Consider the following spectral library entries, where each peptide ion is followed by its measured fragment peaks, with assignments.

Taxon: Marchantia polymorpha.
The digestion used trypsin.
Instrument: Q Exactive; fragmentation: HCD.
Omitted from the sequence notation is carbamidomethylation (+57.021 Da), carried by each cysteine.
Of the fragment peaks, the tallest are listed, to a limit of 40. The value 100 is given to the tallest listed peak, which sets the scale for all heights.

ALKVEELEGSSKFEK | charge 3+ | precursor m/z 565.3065
102.06, 28 [imm. E]
110.07, 11
120.08, 25 [imm. F]
129.10, 100 [y1-H2O]
130.09, 11 [y1-NH3]
136.08, 27
147.08, 8
147.11, 21 [y1]
155.08, 10
157.13, 39 [a2]
159.08, 10
173.09, 16
175.12, 11
185.13, 8 [b2]
187.07, 9
187.11, 12
199.18, 18
201.12, 10
215.14, 24
228.14, 10
243.13, 8
247.08, 63
249.13, 9
249.16, 10
284.16, 10
290.17, 8
302.15, 9
316.10, 26
334.11, 11
399.13, 10
412.29, 9 [b4]
417.14, 41
530.23, 20
645.35, 8
670.38, 16 [b6]
691.34, 12 [y12(2+)]
755.39, 16 [y13(2+)]
782.41, 27 [y7]
906.40, 14
911.44, 15 [y8]
Certainty: 0.99

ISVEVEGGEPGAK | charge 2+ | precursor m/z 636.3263
101.07, 9
102.06, 10 [imm. E]
120.08, 22
129.10, 14 [y1-H2O]
147.08, 30
155.08, 22 [int PG]
159.11, 12 [int SV-CO]
173.13, 28 [a2]
175.12, 17
183.11, 19 [b2-H2O]
187.11, 17 [int SV]
201.09, 9
201.12, 59 [b2]
219.15, 19
226.12, 11 [int PGA]
229.12, 46 [int VE]
231.10, 26
247.14, 27
260.16, 16
282.18, 42 [b3-H2O]
288.12, 49
316.15, 23 [int SVE]
322.15, 20
328.19, 9 [int VEV]
350.15, 9
372.22, 100 [y4]
376.19, 33
388.22, 13
401.24, 10 [a4]
429.24, 20 [b4]
558.29, 10 [y6]
615.31, 58 [y7]
726.34, 10 [y8-H2O]
744.35, 66 [y8]
843.42, 61 [y9]
954.45, 10 [y10-H2O]
972.47, 39 [y10]
1071.54, 16 [y11]
1158.57, 14 [y12]
1159.56, 9
Certainty: 0.99

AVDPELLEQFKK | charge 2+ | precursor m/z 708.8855
101.07, 33 [imm. Q]
102.06, 65 [imm. E]
120.08, 25 [imm. F]
129.10, 100 [y1-H2O]
130.09, 14 [y1-NH3]
136.08, 19
143.12, 85 [a2]
147.11, 23 [y1]
171.11, 67 [b2]
175.12, 38
201.12, 13
214.15, 23
215.14, 23
227.10, 23
243.13, 20
245.08, 22
279.17, 28
284.20, 53
286.14, 20 [b3]
372.21, 17
416.30, 27
449.28, 29
531.33, 19
566.33, 80 [y9(2+)]
623.84, 19 [y10(2+)]
632.37, 30
646.35, 14
679.37, 13 [y5]
743.41, 16
760.43, 43
774.38, 18
775.37, 18
792.46, 25 [y6]
859.49, 14
888.46, 13
889.46, 14
905.54, 18 [y7]
1131.65, 30 [y9]
1132.60, 14
1262.57, 13
Certainty: 0.90

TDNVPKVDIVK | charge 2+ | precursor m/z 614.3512
129.10, 22 [y1-H2O]
130.09, 21 [y1-NH3]
147.11, 40 [y1]
169.10, 4
171.08, 5
186.12, 21 [int NV-CO]
189.09, 9 [a2]
214.12, 8 [int NV]
217.08, 28 [b2]
226.16, 11 [int PK]
230.08, 7 [int DN]
246.18, 15 [y2]
285.16, 6
303.13, 6 [a3]
313.12, 4 [b3-H2O]
325.22, 4 [int VPK]
331.13, 73 [b3]
359.27, 10 [y3]
367.16, 6
385.17, 7
399.76, 10 [y7(2+)]
402.20, 23 [a4]
430.19, 14 [b4]
440.25, 10 [int PKVD]
474.30, 7 [y4]
506.31, 9 [y9(2+)]
525.34, 4
539.32, 3
553.34, 29 [int PKVDI]
563.83, 4 [y10(2+)]
573.36, 6 [y5]
605.84, 4 [parent-NH3(2+)]
652.40, 32 [int PKVDIV]
780.49, 3 [y7-H2O]
798.51, 100 [y7]
869.44, 11 [b8]
897.58, 4 [y8]
982.52, 7 [b9]
1011.62, 4 [y9]
1081.58, 3
Certainty: 0.99

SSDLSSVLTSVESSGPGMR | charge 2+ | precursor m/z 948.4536
120.08, 21
129.10, 19
136.08, 16
159.09, 18
175.12, 17 [y1]
201.12, 21 [int LS]
257.15, 12
272.09, 25 [b3-H2O]
290.10, 58 [b3]
316.15, 14 [int SDL]
385.17, 13 [b4-H2O]
386.26, 17
386.76, 17
403.18, 25 [b4]
444.28, 41
458.19, 13
460.24, 15 [y4]
472.21, 12 [b5-H2O]
490.22, 17 [b5]
492.79, 16
517.26, 21 [y5]
541.23, 14
559.24, 16 [b6-H2O]
571.27, 17
640.30, 19
641.37, 20
658.31, 26 [b7-H2O]
669.37, 23
691.32, 34 [y7]
692.40, 16
756.41, 13
820.36, 46 [y8]
831.47, 25
919.43, 32 [y9]
1006.46, 59 [y10]
1107.52, 86 [y11]
1220.59, 100 [y12]
1319.64, 14 [y13]
1406.69, 20 [y14]
1493.71, 18 [y15]
Certainty: 0.99